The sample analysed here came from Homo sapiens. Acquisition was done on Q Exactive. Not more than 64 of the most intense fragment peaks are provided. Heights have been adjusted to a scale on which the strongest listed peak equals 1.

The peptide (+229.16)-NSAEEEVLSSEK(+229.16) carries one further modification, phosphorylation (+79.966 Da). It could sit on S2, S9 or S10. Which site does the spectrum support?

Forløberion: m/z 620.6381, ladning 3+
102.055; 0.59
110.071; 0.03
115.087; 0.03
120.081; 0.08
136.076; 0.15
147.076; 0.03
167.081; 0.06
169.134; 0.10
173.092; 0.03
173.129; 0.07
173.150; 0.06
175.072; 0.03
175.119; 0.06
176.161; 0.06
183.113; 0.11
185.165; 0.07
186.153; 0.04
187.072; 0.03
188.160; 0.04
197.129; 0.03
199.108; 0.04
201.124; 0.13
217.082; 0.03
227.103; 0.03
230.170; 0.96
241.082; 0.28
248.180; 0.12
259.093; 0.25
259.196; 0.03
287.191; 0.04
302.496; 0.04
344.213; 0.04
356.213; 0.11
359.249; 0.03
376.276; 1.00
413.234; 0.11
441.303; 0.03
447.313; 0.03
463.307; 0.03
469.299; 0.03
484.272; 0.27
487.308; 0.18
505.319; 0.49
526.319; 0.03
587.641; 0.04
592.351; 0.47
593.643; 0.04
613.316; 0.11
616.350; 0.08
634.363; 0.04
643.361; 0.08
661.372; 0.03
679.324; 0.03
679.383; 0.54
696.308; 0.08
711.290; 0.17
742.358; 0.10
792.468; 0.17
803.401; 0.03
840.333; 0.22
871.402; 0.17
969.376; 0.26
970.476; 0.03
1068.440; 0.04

Looking at y(4) at 679.383, b(5) at 840.333 and b(6) at 969.376, the match is with S2, not with S9. Compatible with y(3) at 592.351, y(4) at 679.383 and b(6) at 969.376: S2. Not compatible: S10. Result: site S2, (+229.16)-NS(+79.97)AEEEVLSSEK(+229.16).

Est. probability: 99%
Fragment assignments:
  376.276 y(1)
  230.170 tag ion
  102.055 immonium E
  679.383 y(4)
  505.319 y(2)
  592.351 y(3)
  241.082 internal EE-H2O
  484.272 b(3)-H3PO4
  969.376 b(6)
  259.093 internal EE
  840.333 b(5)
  487.308 y(2)-H2O
  871.402 b(6)-H3PO4
  711.290 b(4)
  792.468 y(5)
  201.124 internal LS
  613.316 b(4)-H3PO4
  183.113 internal LS-H2O
  413.234 b(2)-H3PO4
  742.358 b(5)-H3PO4
  173.129 internal LS-CO
  1068.440 b(7)
  344.213 b(1)
  217.082 internal SE
  661.372 y(4)-H2O
  359.249 y(1)-NH3
  147.076 internal SS-CO
  175.072 internal SS
  970.476 b(7)-H3PO4